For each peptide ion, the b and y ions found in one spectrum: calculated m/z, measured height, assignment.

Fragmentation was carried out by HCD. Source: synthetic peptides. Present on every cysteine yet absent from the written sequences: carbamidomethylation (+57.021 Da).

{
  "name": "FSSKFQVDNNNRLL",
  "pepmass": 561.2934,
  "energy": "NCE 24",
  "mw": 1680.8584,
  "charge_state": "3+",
  "data": [[132.102, 26, "y1"], [235.108, 32, "b2"], [245.186, 9, "y2"], [363.184, 17, "b6^2"], [372.212, 7, "y6^2"], [401.287, 9, "y3"], [412.719, 8, "b7^2"], [429.725, 7, "y7^2"], [450.235, 7, "b4"], [470.232, 18, "b8^2"], [479.259, 7, "y8^2"], [515.330, 27, "y4"], [527.254, 8, "b9^2"], [584.275, 5, "b10^2"], [597.303, 3, "b5"], [629.373, 32, "y5"], [680.870, 15, "y11^2"], [719.347, 18, "b12^2"], [724.386, 87, "y12^2"], [725.362, 46, "b6"], [743.416, 44, "y6"], [767.902, 100, "y13^2"], [775.889, 19, "b13^2"], [824.430, 13, "b7"], [858.443, 54, "y7"], [939.457, 10, "b8"], [957.511, 12, "y8"]]
}

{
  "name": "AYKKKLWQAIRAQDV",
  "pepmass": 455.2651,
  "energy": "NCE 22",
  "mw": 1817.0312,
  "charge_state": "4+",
  "data": [[118.086, 6, "y1"], [233.113, 3, "y2"], [235.108, 1, "b2"], [349.543, 1, "b8^3"], [373.222, 1, "b9^3"], [410.917, 1, "b10^3"], [459.782, 1, "b7^2"], [462.950, 2, "b11^3"], [486.630, 2, "b12^3"], [523.811, 1, "b8^2"], [529.316, 19, "b13^3"], [559.329, 8, "b9^2"], [567.658, 100, "b14^3"], [588.310, 1, "y5"]]
}

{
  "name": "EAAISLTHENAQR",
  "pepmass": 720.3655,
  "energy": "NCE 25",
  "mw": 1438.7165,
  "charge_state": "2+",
  "data": [[175.119, 19, "y1"], [201.087, 17, "b2"], [272.124, 95, "b3"], [303.178, 8, "y2"], [374.215, 9, "y3"], [377.683, 3, "y6^2"], [385.208, 29, "b4"], [428.207, 6, "y7^2"], [472.240, 22, "b5"], [484.749, 9, "y8^2"], [488.258, 25, "y4"], [528.265, 68, "y9^2"], [584.807, 63, "y10^2"], [617.300, 35, "y5"], [620.326, 68, "y11^2"], [655.844, 23, "y12^2"], [686.372, 9, "b7"], [754.359, 76, "y6"], [823.431, 9, "b8"], [855.407, 85, "y7"], [952.473, 10, "b9"], [968.491, 32, "y8"], [1055.523, 100, "y9"], [1066.516, 4, "b10"], [1137.553, 4, "b11"], [1168.607, 12, "y10"], [1239.644, 5, "y11"], [1265.612, 6, "b12"]]
}

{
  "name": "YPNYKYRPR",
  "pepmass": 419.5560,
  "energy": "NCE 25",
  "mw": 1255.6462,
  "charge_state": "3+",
  "data": [[175.119, 1, "y1"], [261.123, 2, "b2"], [272.172, 1, "y2"], [296.172, 1, "y4^2"], [360.219, 1, "y5^2"], [375.166, 1, "b3"], [428.273, 1, "y3"], [441.751, 6, "y6^2"], [498.772, 30, "y7^2"], [541.775, 1, "b8^2"], [547.299, 100, "y8^2"], [591.336, 1, "y4"], [719.431, 1, "y5"], [882.494, 1, "y6"], [996.537, 1, "y7"]]
}

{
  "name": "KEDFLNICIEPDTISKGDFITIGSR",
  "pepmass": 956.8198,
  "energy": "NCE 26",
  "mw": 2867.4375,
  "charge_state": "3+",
  "data": [[175.119, 12, "y1"], [258.145, 9, "b2"], [319.172, 14, "y3"], [373.172, 25, "b3"], [533.304, 19, "y5"], [547.304, 13, "y10^2"], [590.820, 29, "y11^2"], [633.324, 29, "b5"], [646.388, 13, "y6"], [647.362, 9, "y12^2"], [697.886, 46, "y13^2"], [747.367, 13, "b6"], [793.457, 29, "y7"], [803.925, 100, "y15^2"], [860.451, 38, "b7"], [868.447, 28, "y16^2"], [908.484, 14, "y8"], [924.989, 29, "y17^2"], [965.505, 98, "y9"], [1005.004, 83, "y18^2"], [1020.482, 12, "b8"], [1061.546, 31, "y19^2"], [1093.600, 23, "y10"], [1118.568, 48, "y20^2"], [1133.566, 16, "b9"], [1175.110, 16, "y21^2"], [1180.632, 41, "y11"], [1248.644, 14, "y22^2"], [1262.609, 33, "b10"], [1306.157, 15, "y23^2"], [1370.679, 12, "y24^2"]]
}

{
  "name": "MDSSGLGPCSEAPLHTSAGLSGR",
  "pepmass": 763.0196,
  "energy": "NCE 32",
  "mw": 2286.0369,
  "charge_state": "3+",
  "data": [[175.119, 9, "y1"], [232.140, 4, "y2"], [247.075, 39, "b2"], [319.172, 8, "y3"], [334.107, 16, "b3"], [432.257, 4, "y4"], [443.230, 10, "y9^2"], [478.160, 8, "b5"], [489.278, 13, "y5"], [548.299, 21, "y11^2"], [560.315, 8, "y6"], [583.817, 20, "y12^2"], [591.244, 6, "b6"], [647.347, 30, "y7"], [691.855, 15, "y14^2"], [748.395, 50, "y8"], [771.870, 14, "y15^2"], [820.396, 64, "y16^2"], [848.907, 100, "y17^2"], [885.454, 29, "y9"], [905.449, 11, "y18^2"], [933.960, 17, "y19^2"], [977.476, 6, "y20^2"], [998.538, 6, "y10"], [1020.992, 8, "y21^2"], [1078.505, 5, "y22^2"], [1095.591, 85, "y11"], [1166.628, 26, "y12"], [1295.670, 7, "y13"], [1382.702, 12, "y14"], [1542.733, 4, "y15"]]
}

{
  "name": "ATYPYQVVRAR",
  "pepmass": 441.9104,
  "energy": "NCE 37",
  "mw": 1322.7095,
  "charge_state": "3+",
  "data": [[173.092, 7, "b2"], [175.119, 19, "y1"], [246.156, 4, "y2"], [300.701, 1, "y5^2"], [364.730, 9, "y6^2"], [402.257, 2, "y3"], [446.262, 33, "y7^2"], [494.788, 100, "y8^2"], [501.326, 4, "y4"], [576.320, 17, "y9^2"], [600.394, 6, "y5"], [626.844, 2, "y10^2"], [728.453, 8, "y6"], [891.516, 8, "y7"], [988.569, 1, "y8"]]
}

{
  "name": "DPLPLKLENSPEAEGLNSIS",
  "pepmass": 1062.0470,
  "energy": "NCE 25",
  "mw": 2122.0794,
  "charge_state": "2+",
  "data": [[213.087, 18, "b2"], [219.134, 9, "y2"], [326.171, 36, "b3"], [420.209, 15, "y4"], [536.308, 11, "b5"], [590.314, 11, "y6"], [664.403, 6, "b6"], [667.354, 8, "b12^2"], [702.872, 7, "b13^2"], [719.357, 16, "y7"], [767.393, 14, "b14^2"], [777.487, 14, "b7"], [790.394, 22, "y8"], [795.904, 57, "b15^2"], [852.446, 46, "b16^2"], [899.465, 57, "y17^2"], [906.529, 16, "b8"], [909.468, 59, "b17^2"], [952.984, 100, "b18^2"], [956.007, 10, "y18^2"], [1004.534, 10, "y19^2"], [1009.526, 39, "b19^2"], [1016.490, 34, "y10"], [1020.572, 23, "b9"], [1103.521, 11, "y11"], [1107.604, 43, "b10"], [1333.700, 16, "b12"], [1404.737, 15, "b13"], [1533.780, 10, "b14"]]
}

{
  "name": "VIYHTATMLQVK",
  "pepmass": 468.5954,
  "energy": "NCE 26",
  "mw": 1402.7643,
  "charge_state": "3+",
  "data": [[147.113, 13, "y1"], [213.160, 27, "b2"], [244.166, 2, "y4^2"], [246.181, 9, "y2"], [307.668, 4, "b5^2"], [360.210, 2, "y6^2"], [374.240, 8, "y3"], [487.324, 23, "y4"], [514.781, 58, "y9^2"], [596.313, 100, "y10^2"], [614.330, 3, "b5"], [618.364, 17, "y5"], [652.855, 68, "y11^2"], [685.367, 6, "b6"], [719.412, 25, "y6"], [786.414, 8, "b7"], [790.449, 23, "y7"], [891.497, 60, "y8"], [1028.556, 4, "y9"]]
}

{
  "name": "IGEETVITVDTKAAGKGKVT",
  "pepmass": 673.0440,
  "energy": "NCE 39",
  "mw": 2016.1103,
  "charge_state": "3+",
  "data": [[120.066, 15, "y1"], [171.113, 100, "b2"], [219.134, 12, "y2"], [300.155, 35, "b3"], [347.229, 12, "y3"], [404.250, 17, "y4"], [480.795, 7, "y10^2"], [532.345, 14, "y5"], [538.309, 10, "y11^2"], [587.843, 13, "y12^2"], [589.367, 30, "y6"], [629.314, 10, "b6"], [638.367, 16, "y13^2"], [660.404, 30, "y7"], [694.909, 14, "y14^2"], [731.441, 44, "y8"], [744.443, 6, "y15^2"], [794.967, 3, "y16^2"], [859.536, 18, "y9"], [952.520, 4, "y19^2"], [960.584, 27, "y10"], [1075.611, 32, "y11"], [1174.679, 19, "y12"], [1275.727, 42, "y13"], [1388.811, 21, "y14"]]
}

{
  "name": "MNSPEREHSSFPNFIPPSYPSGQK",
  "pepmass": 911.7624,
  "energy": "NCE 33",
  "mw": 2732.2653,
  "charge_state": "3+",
  "data": [[147.113, 7, "y1"], [480.743, 15, "y9^2"], [516.278, 27, "y5"], [578.246, 7, "b10^2"], [679.341, 6, "y6"], [757.328, 21, "b13^2"], [766.373, 11, "y7"], [830.862, 11, "b14^2"], [863.426, 15, "y8"], [960.479, 100, "y9"], [981.421, 6, "b8"], [1155.485, 6, "b10"], [1302.553, 21, "b11"]]
}